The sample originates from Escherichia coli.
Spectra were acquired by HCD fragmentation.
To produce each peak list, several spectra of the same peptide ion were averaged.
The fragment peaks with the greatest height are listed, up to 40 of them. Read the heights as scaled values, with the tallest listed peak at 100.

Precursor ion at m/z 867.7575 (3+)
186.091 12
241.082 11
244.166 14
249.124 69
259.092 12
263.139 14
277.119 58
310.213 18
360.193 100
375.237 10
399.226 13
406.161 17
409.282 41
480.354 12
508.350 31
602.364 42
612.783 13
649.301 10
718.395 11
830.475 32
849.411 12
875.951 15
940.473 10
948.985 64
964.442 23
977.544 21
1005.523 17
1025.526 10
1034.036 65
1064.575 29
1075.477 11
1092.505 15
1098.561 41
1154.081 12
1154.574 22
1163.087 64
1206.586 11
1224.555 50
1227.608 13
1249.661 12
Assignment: FEEEGIFNRETGQSFLDNILSR (near certain)
Chemical formula: C114H173N31O39; Calculated mass: 2600.2507 Da; Explained intensity: 61%; Cleavages seen: 12 of 21; From protein: Oligopeptidase A (prlC, P27298); Protein's organism: Escherichia coli
Peak labels:
internal GQ	186.091
internal EE-H2O	241.082
a2	249.124
internal EE	259.092
b2	277.119
y3	375.237
b3	406.161
y5	602.364
y7	830.475
y16-NH3++	940.473
y16++	948.985
y8	977.544
y17++	1005.523
y18-NH3++	1025.526
y18++	1034.036
y9	1064.575
y19++	1098.561
y20-H2O++	1154.081
y20-NH3++	1154.574
y20++	1163.087
y21++	1227.608
y11	1249.661